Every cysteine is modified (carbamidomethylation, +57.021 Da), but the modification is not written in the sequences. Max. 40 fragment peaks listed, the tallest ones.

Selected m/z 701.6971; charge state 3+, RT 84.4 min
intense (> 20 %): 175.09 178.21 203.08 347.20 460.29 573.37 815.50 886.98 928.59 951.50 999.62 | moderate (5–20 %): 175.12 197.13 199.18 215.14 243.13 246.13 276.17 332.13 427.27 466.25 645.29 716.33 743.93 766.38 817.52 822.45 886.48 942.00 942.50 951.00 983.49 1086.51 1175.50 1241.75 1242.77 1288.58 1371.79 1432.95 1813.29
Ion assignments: 175.12 -> y1 +R, 276.17 -> y2 +T, 347.20 -> y3 +A, 460.29 -> y4 +L, 573.37 -> y5 +I, 815.50 -> y7 +IE, 928.59 -> y8 +L, 999.62 -> y9 +A, 1241.75 -> y10 +K[GG], 822.45 -> y14++, 886.48 -> y16++ +GA, 951.00 -> y17++ +E, 203.08 -> b2 +AM, 332.13 -> b3 +E, 1175.50 -> b11, 1288.58 -> b12 +L, 942.00 -> y17-H2O++, 942.50 -> y17-NH3++, 175.09 -> a2, 215.14 -> int. IE-CO, 243.13 -> int. IE, 427.27 -> int. K[GG]AL, 886.98 -> y16++ 13C, 951.50 -> y17++ 13C
Top hit: AMEGAGTDEK[GG]ALIEILATR (99%)
Mods: a diglycine remnant of ubiquitin on K10
Molecular formula: C88H151N25O32S
Calculated monoisotopic mass: 2102.0678 Da
Explained intensity: 79%
Neutral mass: 2102.069 Da
Stretches of unproven order: A1-M2, G4-A5, G6-E9, I13-E14

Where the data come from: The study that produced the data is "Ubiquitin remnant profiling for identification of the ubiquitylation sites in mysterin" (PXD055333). The sample derives from Homo sapiens. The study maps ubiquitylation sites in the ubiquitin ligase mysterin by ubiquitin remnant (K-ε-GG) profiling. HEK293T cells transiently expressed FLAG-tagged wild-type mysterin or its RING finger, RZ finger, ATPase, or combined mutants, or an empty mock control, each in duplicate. Sample conditions: strain: HEK293T; material: cells; genotype: mysterin wild type overexpression; extract: K-ε-GG ubiquitin remnant peptide enrichment. Enzymatic digestion was performed using trypsin. Precursors were fragmented using HCD; instrument: Orbitrap Fusion Lumos.